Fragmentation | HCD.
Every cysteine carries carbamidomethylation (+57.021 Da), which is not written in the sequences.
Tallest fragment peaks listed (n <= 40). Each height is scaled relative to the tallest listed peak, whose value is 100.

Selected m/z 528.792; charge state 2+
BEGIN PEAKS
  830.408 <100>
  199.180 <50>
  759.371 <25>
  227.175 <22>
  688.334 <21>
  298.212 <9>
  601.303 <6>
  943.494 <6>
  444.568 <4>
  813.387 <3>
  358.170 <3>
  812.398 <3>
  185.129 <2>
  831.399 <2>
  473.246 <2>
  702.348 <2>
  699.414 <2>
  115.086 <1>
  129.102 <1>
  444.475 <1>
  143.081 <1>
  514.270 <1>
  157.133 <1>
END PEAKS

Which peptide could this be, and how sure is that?
LIAASSRPNQ (99%)

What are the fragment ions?
internal-AA-CO: 115.09
internal-AA: 143.08
internal-IA-CO: 157.13
internal-IA: 185.13
a2: 199.18
b2: 227.18
b3: 298.21
y3: 358.17
y4: 514.27
y5: 601.30
y6: 688.33
b7: 699.41
y7: 759.37
y8-H2O: 812.40
y8-NH3: 813.39
y8: 830.41
y9: 943.49

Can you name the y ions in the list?
y3, y4, y5, y6, y7, y8 and y9.

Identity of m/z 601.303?
m/z 601.303: y5, the last 5 residues (SRPNQ), charge 1+.

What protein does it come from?
DCC-interacting protein 13-alpha (APPL1, Q9UKG1), residues 669 to 678.

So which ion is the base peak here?
The signal at m/z 830.408 is annotated y8: the last 8 residues (AASSRPNQ), charge 1+.